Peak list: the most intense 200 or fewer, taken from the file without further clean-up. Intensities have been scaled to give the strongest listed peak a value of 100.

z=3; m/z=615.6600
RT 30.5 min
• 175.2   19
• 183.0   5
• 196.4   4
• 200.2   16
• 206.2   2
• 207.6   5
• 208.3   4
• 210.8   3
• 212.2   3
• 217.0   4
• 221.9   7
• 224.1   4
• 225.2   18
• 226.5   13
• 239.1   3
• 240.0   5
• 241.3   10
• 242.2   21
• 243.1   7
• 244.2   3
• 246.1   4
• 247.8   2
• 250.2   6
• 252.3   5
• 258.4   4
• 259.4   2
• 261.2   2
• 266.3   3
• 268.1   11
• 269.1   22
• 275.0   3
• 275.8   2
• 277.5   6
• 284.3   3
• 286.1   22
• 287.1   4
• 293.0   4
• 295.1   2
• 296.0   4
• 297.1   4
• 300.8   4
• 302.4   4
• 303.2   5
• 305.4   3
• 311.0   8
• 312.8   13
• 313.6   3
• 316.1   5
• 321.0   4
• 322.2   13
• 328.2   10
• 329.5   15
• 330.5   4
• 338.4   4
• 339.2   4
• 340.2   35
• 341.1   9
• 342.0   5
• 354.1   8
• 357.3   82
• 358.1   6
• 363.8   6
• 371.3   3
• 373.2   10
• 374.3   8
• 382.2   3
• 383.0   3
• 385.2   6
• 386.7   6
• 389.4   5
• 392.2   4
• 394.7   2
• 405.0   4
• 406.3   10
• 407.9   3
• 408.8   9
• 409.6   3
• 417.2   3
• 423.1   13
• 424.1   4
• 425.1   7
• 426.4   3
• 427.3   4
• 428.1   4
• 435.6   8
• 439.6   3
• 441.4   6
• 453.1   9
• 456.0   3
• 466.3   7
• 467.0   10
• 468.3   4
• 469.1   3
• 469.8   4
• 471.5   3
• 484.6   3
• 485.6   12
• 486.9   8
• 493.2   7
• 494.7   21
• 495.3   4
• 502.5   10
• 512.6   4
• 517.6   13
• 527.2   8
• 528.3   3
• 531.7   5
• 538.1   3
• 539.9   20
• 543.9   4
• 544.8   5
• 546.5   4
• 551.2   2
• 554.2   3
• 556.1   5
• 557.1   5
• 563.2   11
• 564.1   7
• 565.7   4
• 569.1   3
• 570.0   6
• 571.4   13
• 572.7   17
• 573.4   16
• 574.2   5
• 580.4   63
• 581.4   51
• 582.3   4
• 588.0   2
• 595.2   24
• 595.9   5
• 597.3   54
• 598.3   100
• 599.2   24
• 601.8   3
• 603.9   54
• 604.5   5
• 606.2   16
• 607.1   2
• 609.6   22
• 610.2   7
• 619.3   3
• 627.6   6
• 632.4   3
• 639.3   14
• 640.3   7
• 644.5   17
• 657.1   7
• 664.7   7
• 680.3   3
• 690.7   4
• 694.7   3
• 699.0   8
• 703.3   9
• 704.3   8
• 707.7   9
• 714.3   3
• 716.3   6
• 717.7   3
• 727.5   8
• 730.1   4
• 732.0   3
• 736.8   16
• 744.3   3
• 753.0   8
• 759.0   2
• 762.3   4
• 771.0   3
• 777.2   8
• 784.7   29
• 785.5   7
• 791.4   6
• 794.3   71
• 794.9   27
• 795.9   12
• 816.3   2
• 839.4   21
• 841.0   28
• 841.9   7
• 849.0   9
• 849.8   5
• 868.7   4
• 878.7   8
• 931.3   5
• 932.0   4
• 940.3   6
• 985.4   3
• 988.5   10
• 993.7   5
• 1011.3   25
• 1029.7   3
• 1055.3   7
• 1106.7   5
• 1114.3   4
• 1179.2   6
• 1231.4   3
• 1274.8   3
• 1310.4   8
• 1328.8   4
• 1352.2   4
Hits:
- EKDGQVSIGDLADKIEK: 99%
Modified residues: none
Molecular formula: C78H133N21O30
Calculated mass: 1843.9527 Da
Error: +3.0 ppm
Intensity explained: 19%
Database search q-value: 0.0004
Protein: UDP-N-acetylmuramate--L-alanine ligase (murC, A0A2T5IQU9)
Annotation:
* 373.2 = b3
* 408.8 = y7²⁺
* 494.7 = y9²⁺
* 595.2 = y11²⁺
* 598.3 = b12-H2O²⁺
* 632.4 = y5
* 639.3 = b6-H2O
* 644.5 = y12²⁺
* 703.3 = y6
* 736.8 = y14²⁺
* 744.3 = b7
* 794.3 = y15²⁺
* 839.4 = b8-H2O
* 841.0 = b16-H2O²⁺
* 988.5 = y9

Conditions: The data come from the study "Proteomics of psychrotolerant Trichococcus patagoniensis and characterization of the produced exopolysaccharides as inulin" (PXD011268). The sample was obtained from Trichococcus patagoniensis. Conditions of this sample: strain: DSM 18806T; material: cells; treatment: growth at 30 °C; extract: French press lysate, in-gel tryptic digest; fraction: gel slice b. For digestion, trypsin was used. Recorded with CID fragmentation (instrument: LTQ Orbitrap). Fragment tolerance: 0.5 m/z.